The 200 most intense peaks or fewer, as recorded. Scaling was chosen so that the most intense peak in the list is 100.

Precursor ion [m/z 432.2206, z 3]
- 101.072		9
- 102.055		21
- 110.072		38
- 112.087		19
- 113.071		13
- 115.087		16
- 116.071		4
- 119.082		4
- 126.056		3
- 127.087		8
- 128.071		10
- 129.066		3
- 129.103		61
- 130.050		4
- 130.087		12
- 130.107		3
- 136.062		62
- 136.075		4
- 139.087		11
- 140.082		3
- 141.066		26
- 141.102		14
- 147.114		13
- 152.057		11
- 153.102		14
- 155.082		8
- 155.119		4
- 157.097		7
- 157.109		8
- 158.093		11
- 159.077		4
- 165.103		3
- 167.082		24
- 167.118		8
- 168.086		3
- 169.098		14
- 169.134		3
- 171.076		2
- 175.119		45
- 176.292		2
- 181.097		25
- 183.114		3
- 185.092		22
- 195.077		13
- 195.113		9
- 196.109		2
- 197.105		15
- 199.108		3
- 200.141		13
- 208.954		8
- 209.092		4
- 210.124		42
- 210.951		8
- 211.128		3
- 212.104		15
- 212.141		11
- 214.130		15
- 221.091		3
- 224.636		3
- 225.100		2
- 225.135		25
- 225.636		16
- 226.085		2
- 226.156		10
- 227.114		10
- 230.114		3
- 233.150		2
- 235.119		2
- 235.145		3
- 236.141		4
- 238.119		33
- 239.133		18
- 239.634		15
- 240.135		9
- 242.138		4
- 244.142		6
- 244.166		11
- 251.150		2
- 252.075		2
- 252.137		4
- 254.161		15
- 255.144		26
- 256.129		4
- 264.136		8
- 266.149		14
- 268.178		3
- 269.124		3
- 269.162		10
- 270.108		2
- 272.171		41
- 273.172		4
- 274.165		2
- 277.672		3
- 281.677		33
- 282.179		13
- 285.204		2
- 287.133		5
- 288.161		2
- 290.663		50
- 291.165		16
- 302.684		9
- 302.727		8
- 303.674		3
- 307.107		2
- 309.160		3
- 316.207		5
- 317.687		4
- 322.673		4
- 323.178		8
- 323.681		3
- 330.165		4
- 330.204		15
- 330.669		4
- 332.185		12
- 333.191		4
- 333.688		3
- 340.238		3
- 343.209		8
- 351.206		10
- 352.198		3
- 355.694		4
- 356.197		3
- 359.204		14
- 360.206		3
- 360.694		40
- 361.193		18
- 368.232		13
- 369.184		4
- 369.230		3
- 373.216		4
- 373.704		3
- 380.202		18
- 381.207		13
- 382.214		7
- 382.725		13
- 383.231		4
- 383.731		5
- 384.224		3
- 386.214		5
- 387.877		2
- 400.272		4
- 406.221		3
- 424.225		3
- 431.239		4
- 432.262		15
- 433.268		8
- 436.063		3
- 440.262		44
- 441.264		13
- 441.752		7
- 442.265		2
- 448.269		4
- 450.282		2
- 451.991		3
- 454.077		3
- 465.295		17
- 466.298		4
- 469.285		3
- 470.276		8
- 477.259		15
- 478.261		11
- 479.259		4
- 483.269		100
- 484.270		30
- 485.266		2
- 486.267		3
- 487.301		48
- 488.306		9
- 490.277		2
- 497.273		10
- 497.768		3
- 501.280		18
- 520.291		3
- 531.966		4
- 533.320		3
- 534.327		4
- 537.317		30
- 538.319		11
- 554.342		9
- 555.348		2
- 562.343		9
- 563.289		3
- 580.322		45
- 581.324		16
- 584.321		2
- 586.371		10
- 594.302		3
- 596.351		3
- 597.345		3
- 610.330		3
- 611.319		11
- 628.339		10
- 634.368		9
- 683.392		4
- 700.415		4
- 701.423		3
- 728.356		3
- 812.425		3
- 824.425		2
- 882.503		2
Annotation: nothing assigned
Possible peptides: unidentified
Neutral mass: 1293.640 Da

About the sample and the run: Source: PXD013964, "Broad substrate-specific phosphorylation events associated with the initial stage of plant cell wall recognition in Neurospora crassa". Sample: Neurospora crassa. Conditions of this sample: strain: FGSC 2489; genotype: wild type; medium: Vogel's salts, pre-grown on 2% sucrose; treatment: no carbon; time: 1 hour; extract: IMAC phosphopeptide enrichment. Mass spectrometer: Q Exactive.